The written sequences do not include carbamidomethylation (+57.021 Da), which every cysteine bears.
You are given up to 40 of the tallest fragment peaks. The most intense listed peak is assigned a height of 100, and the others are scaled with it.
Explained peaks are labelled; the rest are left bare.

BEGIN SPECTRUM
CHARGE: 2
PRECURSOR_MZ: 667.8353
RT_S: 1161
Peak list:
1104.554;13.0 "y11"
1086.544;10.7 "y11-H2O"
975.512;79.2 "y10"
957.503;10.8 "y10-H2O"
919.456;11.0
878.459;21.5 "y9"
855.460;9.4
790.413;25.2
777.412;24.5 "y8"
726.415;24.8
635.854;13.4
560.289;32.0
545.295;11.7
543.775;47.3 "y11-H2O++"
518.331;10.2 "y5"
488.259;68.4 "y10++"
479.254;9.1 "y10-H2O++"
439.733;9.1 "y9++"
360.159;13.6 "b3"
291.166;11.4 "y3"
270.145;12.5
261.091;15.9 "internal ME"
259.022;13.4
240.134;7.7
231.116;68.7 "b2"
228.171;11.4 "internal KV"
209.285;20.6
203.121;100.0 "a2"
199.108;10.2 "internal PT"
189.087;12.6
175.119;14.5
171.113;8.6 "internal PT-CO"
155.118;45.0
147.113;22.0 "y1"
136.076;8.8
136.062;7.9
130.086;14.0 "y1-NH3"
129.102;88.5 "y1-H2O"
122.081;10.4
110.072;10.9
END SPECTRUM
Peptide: VMEPTGSDKVGSK
Certainty: very strong, 99%
Next best: -
Chemical formula: C55H95N15O21S | Error: +1.0 ppm | Matched intensity: 70% | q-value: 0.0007 | Residues whose order the peaks leave open: V1-M2, G6-D8, K9-V10, G11-S12

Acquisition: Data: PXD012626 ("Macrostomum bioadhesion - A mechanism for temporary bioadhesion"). Organism: Macrostomum lignano. The sample: strain: DV1. Protease: trypsin. Spectra from Q Exactive, fragmentation method HCD.